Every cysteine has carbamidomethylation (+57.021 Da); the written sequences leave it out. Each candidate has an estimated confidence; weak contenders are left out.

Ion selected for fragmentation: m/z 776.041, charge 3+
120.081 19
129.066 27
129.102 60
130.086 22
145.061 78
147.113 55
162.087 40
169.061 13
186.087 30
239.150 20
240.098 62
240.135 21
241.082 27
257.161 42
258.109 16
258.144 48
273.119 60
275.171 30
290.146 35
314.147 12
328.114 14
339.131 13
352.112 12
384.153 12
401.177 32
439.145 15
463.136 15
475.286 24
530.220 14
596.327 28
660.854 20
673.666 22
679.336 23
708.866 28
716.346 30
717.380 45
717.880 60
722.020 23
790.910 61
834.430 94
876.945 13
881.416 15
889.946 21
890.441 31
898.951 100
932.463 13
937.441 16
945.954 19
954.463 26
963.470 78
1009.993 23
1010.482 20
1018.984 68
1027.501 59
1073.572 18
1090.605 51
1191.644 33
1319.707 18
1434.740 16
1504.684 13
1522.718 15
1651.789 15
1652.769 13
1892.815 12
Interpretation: SGQQEESFNQTPRTNFSLQK (confidence 99%)
Modified residues: none
Chemical formula: C98H152N30O36
Intensity explained: 71%
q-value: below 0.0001
Species: Trichoplusia ni
Precursor neutral mass: 2325.101 Da
Assignments:
- y15(2+), 898.951
- y14(2+), 834.430
- y16(2+), 963.470
- b2, 145.061
- y17-NH3(2+), 1018.984
- internal QE-H2O, 240.098
- y13(2+), 790.910
- y1-H2O, 129.102
- b3, 273.119
- y12(2+) M+1, 717.880
- y17(2+), 1027.501
- y1, 147.113
- y9, 1090.605
- y2-NH3, 258.144
- y12(2+), 717.380
- y2-H2O, 257.161
- y10, 1191.644
- b4, 401.177
- y15-NH3(2+), 890.441
- y2, 275.171
- internal GQ, 186.087
- y10(2+), 596.327
- y12-NH3(2+), 708.866
- y16-H2O(2+), 954.463
- y4, 475.286
- y1-NH3, 130.086
- y15-H2O(2+), 889.946
- F immonium, 120.081
- y11, 1319.707
- y9-NH3, 1073.572
- internal QE, 258.109
- b5, 530.220
- b4-NH3, 384.153
- internal GQQ, 314.147

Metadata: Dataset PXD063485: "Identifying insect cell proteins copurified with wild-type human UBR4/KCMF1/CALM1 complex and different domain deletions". Species: Trichoplusia ni. Experimental condition: strain: High Five cells; material: purified recombinant human UBR4/KCMF1/CALM1 complex with copurified insect proteins; extract: HisTrap affinity and size-exclusion purification. Digestion protease: trypsin. Instrument: Orbitrap Exploris 480, HCD.